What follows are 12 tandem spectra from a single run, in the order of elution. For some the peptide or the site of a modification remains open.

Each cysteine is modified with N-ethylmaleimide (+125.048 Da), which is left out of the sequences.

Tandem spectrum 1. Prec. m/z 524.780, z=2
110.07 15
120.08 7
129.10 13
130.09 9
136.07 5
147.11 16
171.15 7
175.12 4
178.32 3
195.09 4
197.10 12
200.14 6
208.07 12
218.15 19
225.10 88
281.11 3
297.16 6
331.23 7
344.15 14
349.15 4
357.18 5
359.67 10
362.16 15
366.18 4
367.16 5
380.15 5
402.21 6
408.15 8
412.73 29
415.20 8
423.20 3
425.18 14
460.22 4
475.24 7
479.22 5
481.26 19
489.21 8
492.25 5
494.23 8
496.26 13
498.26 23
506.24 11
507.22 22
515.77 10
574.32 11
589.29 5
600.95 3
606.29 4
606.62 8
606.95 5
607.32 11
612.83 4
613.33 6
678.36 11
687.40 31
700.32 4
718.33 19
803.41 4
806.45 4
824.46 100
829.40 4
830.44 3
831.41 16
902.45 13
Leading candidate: SHHLNEIAK
How sure: 99%
Calculated mass: 1047.5461 Da; From protein: Pyridoxal phosphate-dependent transferase (FGENESH: predicted gene_6.377, A0A0K3CCW5); Protein positions: 13-21; Taxon: Rhodotorula toruloides; Order not shown by the fragments: none
Peak identities:
y1: 147.11
y2: 218.15
y3: 331.23
y5: 574.32
y6: 687.40
y7: 824.46
y7^2+: 412.73
y8^2+: 481.26
b2: 225.10
b3: 362.16
b4: 475.24
b5: 589.29
b6: 718.33
b6^2+: 359.67
b7: 831.41
b8: 902.45
y1-H2O: 129.10
y1-NH3: 130.09
y2-H2O: 200.14
y7-H2O: 806.45
b3-H2O: 344.15
b6-H2O: 700.32
a2: 197.10
a7: 803.41
precursor-H2O^2+: 515.77
internal LNE: 357.18
internal HLNE: 494.23
immonium H: 110.07

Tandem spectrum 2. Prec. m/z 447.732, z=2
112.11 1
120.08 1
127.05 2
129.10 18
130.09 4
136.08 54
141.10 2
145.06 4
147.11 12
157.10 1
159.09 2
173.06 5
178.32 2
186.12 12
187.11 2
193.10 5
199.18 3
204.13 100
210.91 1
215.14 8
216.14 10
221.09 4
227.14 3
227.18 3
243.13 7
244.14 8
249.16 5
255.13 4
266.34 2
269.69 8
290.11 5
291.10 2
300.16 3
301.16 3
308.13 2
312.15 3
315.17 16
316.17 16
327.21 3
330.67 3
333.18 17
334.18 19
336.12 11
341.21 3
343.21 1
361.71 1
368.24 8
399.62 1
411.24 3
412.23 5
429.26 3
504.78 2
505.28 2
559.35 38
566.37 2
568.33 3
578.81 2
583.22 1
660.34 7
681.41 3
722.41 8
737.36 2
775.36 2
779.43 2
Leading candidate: DGYILEGK
How sure: 99%
Calculated mass: 893.4494 Da; Order not shown by the fragments: none
Peak identities:
y1: 147.11
y2: 204.13
y3: 333.18
y5: 559.35
y6: 722.41
y6^2+: 361.71
y7: 779.43
b2: 173.06
b3: 336.12
y1-H2O: 129.10
y1-NH3: 130.09
y2-H2O: 186.12
y2-NH3: 187.11
y3-H2O: 315.17
a2: 145.06
a3: 308.13
internal GY-CO: 193.10
internal IL-CO: 199.18
internal LE-CO: 215.14
internal GY: 221.09
internal IL: 227.18
internal LE: 243.13
internal LEG: 300.16
immonium Y: 136.08

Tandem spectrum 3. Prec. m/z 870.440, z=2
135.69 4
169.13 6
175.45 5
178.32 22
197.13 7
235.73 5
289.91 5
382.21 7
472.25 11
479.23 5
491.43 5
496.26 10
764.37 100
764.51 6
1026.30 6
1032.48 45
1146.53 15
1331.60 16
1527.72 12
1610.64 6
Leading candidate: IVPVGQNPSGSTMPAER
How sure: 90%
Calculated mass: 1738.8672 Da; Order not shown by the fragments: I1-V2, P3-V4, G5-Q6, P8-M13, P14-R17
Peak identities:
y4: 472.25
y10: 1032.48
y11: 1146.53
y13: 1331.60
y15: 1527.72
y15^2+: 764.37
internal VP-CO: 169.13
internal VP: 197.13
internal PVGQ: 382.21

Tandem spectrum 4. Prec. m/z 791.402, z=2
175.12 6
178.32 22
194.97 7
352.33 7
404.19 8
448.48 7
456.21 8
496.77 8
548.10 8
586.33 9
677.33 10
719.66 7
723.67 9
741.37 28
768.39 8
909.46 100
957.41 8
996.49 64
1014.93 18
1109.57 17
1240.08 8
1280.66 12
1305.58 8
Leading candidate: STLGNLSPAPGSTHSR
How sure: 90%
Calculated mass: 1580.7907 Da; Order not shown by the fragments: S1-N5, P8-A9, P10-S15
Peak identities:
y1: 175.12
y7: 741.37
y9: 909.46
y10: 996.49
y11: 1109.57
b6: 586.33
b5-NH3: 456.21

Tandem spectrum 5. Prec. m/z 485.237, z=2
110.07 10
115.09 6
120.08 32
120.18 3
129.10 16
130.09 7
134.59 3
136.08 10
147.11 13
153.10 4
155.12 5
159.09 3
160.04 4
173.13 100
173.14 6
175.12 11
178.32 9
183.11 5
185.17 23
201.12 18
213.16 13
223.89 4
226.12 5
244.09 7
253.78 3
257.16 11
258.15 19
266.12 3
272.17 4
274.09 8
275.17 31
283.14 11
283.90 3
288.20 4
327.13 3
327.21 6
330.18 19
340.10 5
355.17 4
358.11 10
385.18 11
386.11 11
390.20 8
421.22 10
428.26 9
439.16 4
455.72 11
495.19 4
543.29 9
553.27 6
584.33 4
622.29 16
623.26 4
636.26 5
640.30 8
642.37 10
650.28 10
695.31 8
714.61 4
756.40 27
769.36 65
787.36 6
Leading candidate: SLFS(-h2o)YDQK
How sure: 80%
Alternative assignments: another sequence or form (20%)
Peak identities:
y1: 147.11
y2: 275.17
y3: 390.20
y4: 553.27
y5: 622.29
y6: 769.36
y6^2+: 385.18
b2: 201.12
b6: 695.31
y1-H2O: 129.10
y1-NH3: 130.09
y2-H2O: 257.16
y2-NH3: 258.15
b2-H2O: 183.11
b3-H2O: 330.18
a2: 173.13
internal DQ: 244.09
internal FS(-h2o)YD: 495.19
immonium F: 120.08
immonium Y: 136.08

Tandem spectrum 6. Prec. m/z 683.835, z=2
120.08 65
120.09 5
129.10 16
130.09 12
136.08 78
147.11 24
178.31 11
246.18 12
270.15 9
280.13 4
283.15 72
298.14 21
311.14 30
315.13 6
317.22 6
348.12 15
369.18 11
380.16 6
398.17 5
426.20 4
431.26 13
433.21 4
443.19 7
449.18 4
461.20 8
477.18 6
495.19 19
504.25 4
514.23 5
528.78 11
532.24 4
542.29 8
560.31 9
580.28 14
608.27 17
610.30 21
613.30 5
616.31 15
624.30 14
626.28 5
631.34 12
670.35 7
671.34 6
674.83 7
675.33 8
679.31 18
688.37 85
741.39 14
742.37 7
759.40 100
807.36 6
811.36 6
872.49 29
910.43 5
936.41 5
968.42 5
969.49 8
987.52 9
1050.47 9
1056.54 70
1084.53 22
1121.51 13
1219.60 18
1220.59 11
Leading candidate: FYSD(-h2o)LAGAENAVK
How sure: 75%
Alternative assignments: FYS(-h2o)DLAGAENAVK (15%)
Positional isomers that this scan does not fully resolve.
Peak identities, assuming the first:
y1: 147.11
y2: 246.18
y3: 317.22
y4: 431.26
y5: 560.31
y6: 631.34
y7: 688.37
y8: 759.40
y9: 872.49
y10: 969.49
y11: 1056.54
y11^2+: 528.78
y12: 1219.60
y12^2+: 610.30
b2: 311.14
b3: 398.17
b4: 495.19
b5: 608.27
b6: 679.31
b8: 807.36
b9: 936.41
b10: 1050.47
b11: 1121.51
y1-H2O: 129.10
y1-NH3: 130.09
y5-H2O: 542.29
y7-H2O: 670.35
y7-NH3: 671.34
y8-H2O: 741.39
y8-NH3: 742.37
b3-H2O: 380.16
b4-H2O: 477.18
a2: 283.15
a5: 580.28
precursor-H2O^2+: 674.83
precursor-NH3^2+: 675.33
internal SD(-h2o)L-H2O: 280.13
internal SD(-h2o)L: 298.14
internal AEN: 315.13
internal YSD(-h2o): 348.12
internal SD(-h2o)LA: 369.18
internal YSD(-h2o)L: 461.20
immonium F: 120.08
immonium Y: 136.08

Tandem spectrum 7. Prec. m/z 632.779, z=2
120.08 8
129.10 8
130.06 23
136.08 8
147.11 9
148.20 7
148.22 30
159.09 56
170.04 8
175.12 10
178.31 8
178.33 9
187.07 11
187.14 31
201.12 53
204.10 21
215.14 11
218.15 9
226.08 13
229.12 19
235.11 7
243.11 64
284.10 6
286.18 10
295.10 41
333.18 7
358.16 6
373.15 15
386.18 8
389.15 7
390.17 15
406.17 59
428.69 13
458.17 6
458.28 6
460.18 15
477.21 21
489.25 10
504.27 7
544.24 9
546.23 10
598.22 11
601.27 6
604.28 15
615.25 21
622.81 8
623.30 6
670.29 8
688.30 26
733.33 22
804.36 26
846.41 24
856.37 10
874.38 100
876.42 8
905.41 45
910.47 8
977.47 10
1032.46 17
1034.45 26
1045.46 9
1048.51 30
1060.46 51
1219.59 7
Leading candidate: RNDGTGSWWNA isolated at M+1
How sure: 99%
Calculated mass: 1262.5428 Da; Order not shown by the fragments: R1-D3, G4-T5, N10-A11
Peak identities:
y2: 204.10
y3: 390.17
b3: 386.18
b5: 544.24
b6: 601.27
b7: 688.30
b8: 874.38
b9: 1060.46
y2-NH3: 187.07
y3-NH3: 373.15
b7-H2O: 670.29
b8-H2O: 856.37
b8-H2O^2+: 428.69
a9: 1032.46
immonium W: 159.09

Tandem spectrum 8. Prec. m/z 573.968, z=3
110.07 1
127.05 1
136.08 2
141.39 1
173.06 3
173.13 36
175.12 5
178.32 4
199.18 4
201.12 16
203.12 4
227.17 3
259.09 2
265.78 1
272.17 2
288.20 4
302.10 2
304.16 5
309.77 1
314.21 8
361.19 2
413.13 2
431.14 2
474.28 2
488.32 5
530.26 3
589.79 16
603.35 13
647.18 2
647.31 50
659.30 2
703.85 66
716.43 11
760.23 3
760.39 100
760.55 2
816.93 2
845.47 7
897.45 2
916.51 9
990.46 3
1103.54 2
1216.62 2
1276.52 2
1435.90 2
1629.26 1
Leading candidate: SLLIDTYVREPEER
How sure: 99%
Calculated mass: 1718.8839 Da; Order not shown by the fragments: T6-R9, P11-E12
Peak identities:
y1: 175.12
y2: 304.16
y4: 530.26
y5: 659.30
y9^2+: 589.79
y10^2+: 647.31
y11^2+: 703.85
y12^2+: 760.39
y13^2+: 816.93
b2: 201.12
b3: 314.21
y7-NH3: 897.45
a2: 173.13
internal LL-CO: 199.18
internal LL: 227.17
internal EE: 259.09
immonium Y: 136.08

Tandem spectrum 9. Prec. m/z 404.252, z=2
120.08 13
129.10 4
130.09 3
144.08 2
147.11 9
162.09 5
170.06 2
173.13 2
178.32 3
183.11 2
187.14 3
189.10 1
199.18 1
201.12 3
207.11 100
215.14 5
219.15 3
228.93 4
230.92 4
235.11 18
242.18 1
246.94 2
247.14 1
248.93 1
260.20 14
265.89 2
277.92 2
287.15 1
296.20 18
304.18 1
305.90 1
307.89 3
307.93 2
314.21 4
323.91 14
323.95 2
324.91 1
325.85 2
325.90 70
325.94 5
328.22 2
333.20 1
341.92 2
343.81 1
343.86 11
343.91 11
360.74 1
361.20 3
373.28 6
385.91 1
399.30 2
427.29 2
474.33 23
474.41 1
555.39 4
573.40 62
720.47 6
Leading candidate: SFVTLLK
How sure: 99%
Calculated mass: 806.4902 Da; Order not shown by the fragments: none
Peak identities:
y1: 147.11
y2: 260.20
y3: 373.28
y4: 474.33
y5: 573.40
y6: 720.47
y6^2+: 360.74
b2: 235.11
y1-H2O: 129.10
y1-NH3: 130.09
y2-H2O: 242.18
y5-H2O: 555.39
a2: 207.11
internal VT-CO: 173.13
internal VT-H2O: 183.11
internal TL-CO: 187.14
internal VT: 201.12
internal TL: 215.14
internal FV-CO: 219.15
internal FV: 247.14
internal VTL-H2O: 296.20
internal VTL: 314.21
internal TLL: 328.22
internal VTLL: 427.29
immonium F: 120.08

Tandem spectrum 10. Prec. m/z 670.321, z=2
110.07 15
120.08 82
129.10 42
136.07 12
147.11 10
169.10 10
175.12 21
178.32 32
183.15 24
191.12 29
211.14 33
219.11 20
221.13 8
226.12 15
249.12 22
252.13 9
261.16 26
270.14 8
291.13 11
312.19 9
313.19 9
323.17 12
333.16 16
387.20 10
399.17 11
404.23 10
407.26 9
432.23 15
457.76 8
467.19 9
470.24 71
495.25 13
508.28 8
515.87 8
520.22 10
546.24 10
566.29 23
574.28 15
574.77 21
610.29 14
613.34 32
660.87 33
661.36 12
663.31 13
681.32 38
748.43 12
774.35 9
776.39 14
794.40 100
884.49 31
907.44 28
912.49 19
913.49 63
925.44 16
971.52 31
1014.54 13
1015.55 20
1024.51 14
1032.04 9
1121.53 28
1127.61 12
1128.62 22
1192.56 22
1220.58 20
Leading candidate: FAN(-nh3)VMLDASFNK
How sure: 75%
Alternative assignments: another sequence or form (25%)
Peak identities:
y1: 147.11
y2: 261.16
y4: 495.25
y5: 566.29
y6: 681.32
y7: 794.40
y8: 925.44
y9: 1024.51
y10: 1121.53
y11: 1192.56
b2: 219.11
b5: 546.24
b7: 774.35
y1-H2O: 129.10
y6-H2O: 663.31
y7-H2O: 776.39
y8-H2O: 907.44
a2: 191.12
internal AN(-nh3)VM: 399.17
immonium F: 120.08

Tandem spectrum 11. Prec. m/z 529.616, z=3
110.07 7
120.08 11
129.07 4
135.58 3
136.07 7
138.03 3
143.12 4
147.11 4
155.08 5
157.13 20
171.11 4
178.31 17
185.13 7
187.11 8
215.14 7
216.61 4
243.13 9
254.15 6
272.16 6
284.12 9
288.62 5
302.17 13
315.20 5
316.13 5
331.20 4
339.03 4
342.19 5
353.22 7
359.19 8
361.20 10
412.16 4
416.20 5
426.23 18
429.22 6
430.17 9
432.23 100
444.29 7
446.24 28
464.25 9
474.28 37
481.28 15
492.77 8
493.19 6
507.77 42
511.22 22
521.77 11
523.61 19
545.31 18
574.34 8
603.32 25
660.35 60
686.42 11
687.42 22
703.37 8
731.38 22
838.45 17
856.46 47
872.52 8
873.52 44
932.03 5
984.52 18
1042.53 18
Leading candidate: RFGLEGAES(-h2o)LIPGMK
How sure: 50%
Alternative assignments: RFGLEGAE(-h2o)SLIPGMK (40%)
Positional isomers that this scan does not fully resolve.
Peak identities, assuming the first:
y1: 147.11
y4: 432.23
y4^2+: 216.61
y5: 545.31
y8: 856.46
y9^2+: 464.25
y10: 984.52
b3: 361.20
b4: 474.28
b5: 603.32
b5^2+: 302.17
b6: 660.35
b7: 731.38
b10: 1042.53
b10^2+: 521.77
y8-H2O: 838.45
precursor-H2O^3+: 523.61
internal GA: 129.07
internal GL-CO: 143.12
internal PG: 155.08
internal GL: 171.11
internal LE-CO: 215.14
internal LE: 243.13
immonium F: 120.08

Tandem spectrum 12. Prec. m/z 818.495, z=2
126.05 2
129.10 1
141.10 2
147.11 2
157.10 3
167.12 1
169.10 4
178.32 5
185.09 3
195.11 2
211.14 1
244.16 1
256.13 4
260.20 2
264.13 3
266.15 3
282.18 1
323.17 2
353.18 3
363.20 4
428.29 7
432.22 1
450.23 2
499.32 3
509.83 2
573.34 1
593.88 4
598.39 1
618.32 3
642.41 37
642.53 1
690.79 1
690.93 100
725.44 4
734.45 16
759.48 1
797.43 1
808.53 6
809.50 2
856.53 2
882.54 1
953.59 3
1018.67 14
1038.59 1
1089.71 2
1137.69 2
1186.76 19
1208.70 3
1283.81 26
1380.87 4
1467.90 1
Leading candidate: PASPPPAPLPLVAPALK
How sure: 99%
Calculated mass: 1634.9760 Da; Order not shown by the fragments: P1-A2, P8-L9, P10-L11, P14-A15
Peak identities:
y1: 147.11
y2: 260.20
y4: 428.29
y5: 499.32
y6: 598.39
y8: 808.53
y10: 1018.67
y10^2+: 509.83
y11: 1089.71
y12: 1186.76
y12^2+: 593.88
y13: 1283.81
y13^2+: 642.41
y14: 1380.87
y14^2+: 690.93
y15: 1467.90
y15^2+: 734.45
b2: 169.10
b3: 256.13
b4: 353.18
b5: 450.23
b7: 618.32
b11: 1038.59
b12: 1137.69
b13: 1208.70
y1-H2O: 129.10
y15-H2O^2+: 725.44
b5-H2O: 432.22
a2: 141.10
precursor-H2O^2+: 809.50
internal SP-CO: 157.10
internal PP-CO: 167.12
internal SP: 185.09
internal PP: 195.11
internal PL: 211.14
internal PPA: 266.15
internal APL: 282.18
internal PPPA: 363.20
internal PPPAPL: 573.34

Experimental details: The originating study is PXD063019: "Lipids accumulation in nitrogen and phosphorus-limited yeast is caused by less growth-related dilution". Species in the dataset: Yarrowia lipolytica and Rhodotorula toruloides. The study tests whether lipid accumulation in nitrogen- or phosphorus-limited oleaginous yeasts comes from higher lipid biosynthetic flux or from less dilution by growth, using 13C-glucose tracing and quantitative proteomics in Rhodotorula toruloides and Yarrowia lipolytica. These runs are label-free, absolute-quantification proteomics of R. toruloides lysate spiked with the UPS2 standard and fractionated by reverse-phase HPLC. Sample details: strain: IFO0880; material: cells; method: label-free data-dependent acquisition, Orbitrap Fusion Lumos. For digestion, trypsin was used. The fragmentation method was HCD.